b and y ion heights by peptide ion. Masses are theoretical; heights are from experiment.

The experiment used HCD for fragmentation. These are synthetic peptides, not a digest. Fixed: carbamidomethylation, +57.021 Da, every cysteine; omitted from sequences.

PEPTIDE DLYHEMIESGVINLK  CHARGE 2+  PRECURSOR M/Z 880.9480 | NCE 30
147.113;0.33 <y1>
229.118;0.18 <b2>
260.197;0.36 <y2>
374.240;0.61 <y3>
392.182;0.05 <b3>
487.324;0.36 <y4>
516.229;0.02 <b8^2>
529.241;0.59 <b4>
586.392;0.05 <y5>
588.255;0.06 <b10^2>
637.790;0.09 <b11^2>
643.414;0.16 <y6>
658.283;0.79 <b5>
685.361;1.00 <y12^2>
694.332;0.03 <b12^2>
730.446;0.31 <y7>
766.893;0.35 <y13^2>
789.324;0.44 <b6>
807.895;0.08 <b14^2>
823.435;0.11 <y14^2>
859.488;0.45 <y8>
902.408;0.34 <b7>
972.572;0.34 <y9>
1031.450;0.18 <b8>
1103.613;0.56 <y10>
1118.482;0.08 <b9>
1175.504;0.18 <b10>
1232.656;0.46 <y11>
1274.572;0.31 <b11>
1369.714;0.12 <y12>
1387.656;0.08 <b12>
1501.699;0.04 <b13>

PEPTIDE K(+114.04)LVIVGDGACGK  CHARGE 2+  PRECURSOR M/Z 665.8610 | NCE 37
147.113;0.22 <y1>
204.134;0.29 <y2>
356.229;0.34 <b2>
364.165;0.92 <y3>
435.202;0.16 <y4>
455.298;0.65 <b3>
492.223;0.70 <y5>
568.382;0.19 <b4>
607.250;0.20 <y6>
664.272;1.00 <y7>
763.340;0.91 <y8>
876.424;0.62 <y9>
975.493;0.58 <y10>
1088.577;0.16 <y11>

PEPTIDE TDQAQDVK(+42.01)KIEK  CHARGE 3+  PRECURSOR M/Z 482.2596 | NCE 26
147.113;0.11 <y1>
217.082;0.51 <b2>
276.155;0.08 <y2>
344.224;0.03 <y5^2>
345.140;0.10 <b3>
389.239;0.06 <y3>
393.758;0.14 <y6^2>
416.178;0.04 <b4>
451.271;0.11 <y7^2>
515.301;0.22 <y8^2>
517.334;0.09 <y4>
550.819;0.96 <y9^2>
614.848;1.00 <y10^2>
659.263;0.05 <b6>
672.362;0.97 <y11^2>
687.440;0.17 <y5>
786.508;0.08 <y6>
901.535;0.17 <y7>
1029.594;0.07 <y8>
1100.631;0.04 <y9>

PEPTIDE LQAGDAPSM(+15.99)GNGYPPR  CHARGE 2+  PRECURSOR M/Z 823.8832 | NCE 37
175.119;0.30 <y1>
242.150;0.74 <b2>
272.172;0.18 <y2>
313.187;0.14 <b3>
369.224;1.00 <y3>
532.288;0.09 <y4>
546.251;0.11 <y10^2>
589.309;0.21 <y5>
703.352;0.07 <y6>
760.374;0.35 <y7>
907.409;0.07 <y8>
994.441;0.18 <y9>
1091.494;0.44 <y10>
1162.531;0.11 <y11>
1334.579;0.07 <y13>
1405.616;0.14 <y14>